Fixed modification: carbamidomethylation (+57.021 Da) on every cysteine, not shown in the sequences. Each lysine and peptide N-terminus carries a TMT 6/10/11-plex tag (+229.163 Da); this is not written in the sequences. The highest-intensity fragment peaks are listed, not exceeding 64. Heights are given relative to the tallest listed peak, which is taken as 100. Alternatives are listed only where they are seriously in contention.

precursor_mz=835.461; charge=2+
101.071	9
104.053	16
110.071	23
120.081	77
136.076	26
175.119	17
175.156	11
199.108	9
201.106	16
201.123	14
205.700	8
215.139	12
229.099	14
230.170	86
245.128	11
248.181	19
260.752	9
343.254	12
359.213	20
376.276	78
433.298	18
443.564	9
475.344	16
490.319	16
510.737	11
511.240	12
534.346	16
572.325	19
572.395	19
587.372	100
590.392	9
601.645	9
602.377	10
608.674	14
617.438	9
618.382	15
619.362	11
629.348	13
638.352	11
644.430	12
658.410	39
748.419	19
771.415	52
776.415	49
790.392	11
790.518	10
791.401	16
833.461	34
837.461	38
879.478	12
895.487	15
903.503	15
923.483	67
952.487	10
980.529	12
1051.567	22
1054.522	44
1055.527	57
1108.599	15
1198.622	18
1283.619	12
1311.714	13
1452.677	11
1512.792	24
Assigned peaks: 120.081 = Imm-F, 175.119 = y1, 230.170 = tag ion, 245.128 = y2-NH3, 359.213 = b1, 619.362 = b3, 833.461 = b5, 837.461 = y7, 952.487 = y8, 980.529 = b6, 1051.567 = b7, 1198.622 = y10, 1311.714 = y11
Candidate: EIFVDFAPFLSR, 99%
Mods: only the fixed ones | Chemical formula: C78[13C]4H121N16[15N]O20 | Monoisotopic mass: 1668.9078 Da | Intensity explained: 26% | Cleavages seen: 8 of 11 | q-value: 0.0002 | Observed mass: 1668.907 Da | Order taken from the database: P8-S11
Looks chimeric with: LNDGFFMPMLGFGTSAPNK/3 at m/z 834.77, with 376.276 = y1, 490.319 = y2, 572.325 = b3, 587.372 = y3, 629.348 = b4, 658.410 = y4, 776.415 = b5, 923.483 = b6, 1054.522 = b7

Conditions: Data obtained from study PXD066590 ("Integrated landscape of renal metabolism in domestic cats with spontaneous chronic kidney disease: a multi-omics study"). Species of origin: Felis catus. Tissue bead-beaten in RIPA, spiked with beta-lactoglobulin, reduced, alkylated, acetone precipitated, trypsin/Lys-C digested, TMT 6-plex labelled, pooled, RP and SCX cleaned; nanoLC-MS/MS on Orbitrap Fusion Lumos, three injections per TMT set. Sample details: material: kidney medulla. Digestion protease: trypsin. Spectrometer: Orbitrap Fusion Lumos.